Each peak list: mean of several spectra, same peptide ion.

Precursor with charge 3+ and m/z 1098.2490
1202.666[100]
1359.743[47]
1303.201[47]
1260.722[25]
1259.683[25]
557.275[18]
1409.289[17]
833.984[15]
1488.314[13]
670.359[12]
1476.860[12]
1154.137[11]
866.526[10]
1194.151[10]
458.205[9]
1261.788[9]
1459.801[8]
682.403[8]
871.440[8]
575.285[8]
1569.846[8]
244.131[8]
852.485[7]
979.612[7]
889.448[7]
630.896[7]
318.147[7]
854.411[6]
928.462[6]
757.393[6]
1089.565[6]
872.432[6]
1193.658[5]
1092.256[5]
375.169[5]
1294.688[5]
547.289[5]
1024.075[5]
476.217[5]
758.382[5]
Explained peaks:
y6 682.403
y8 866.526
y9 979.612
y12(2+) 630.896
y14 1476.860
y19(2+) 1024.075
y21(2+) 1154.137
y22(2+) 1202.666
y23(2+) 1259.683
y24(2+) 1303.201
y25(2+) 1359.743
y26(2+) 1409.289
y27(2+) 1459.801
y28(2+) 1488.314
y29(2+) 1569.846
b3 318.147
b4 375.169
b5 476.217
b6 575.285
b9 889.448
y22-H2O(2+) 1193.658
y22-NH3(2+) 1194.151
y24-NH3(2+) 1294.688
b5-H2O 458.205
b6-H2O 557.275
b7-H2O 670.359
b8-H2O 757.393
b9-H2O 871.440
a6 547.289
precursor-H2O(3+) 1092.256
b9-H2O M+1 872.432
Peptide call: GPYGTVLSNPPYGERLDSEPALIALHSLLGR
Certainty: 0.99
Chemical formula: C148H234N40O45; Calculated mass: 3291.7252 Da; Intensity explained: 84%; From protein: Ribosomal RNA large subunit methyltransferase K/L (rlmL, P75864); Stretches of unproven order: G1-P2, P11-Y12, G13-D17, S18-E19, P20-L22, A24-L25, H26-R31

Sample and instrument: Organism(s): Escherichia coli. Ion dissociation was performed by HCD.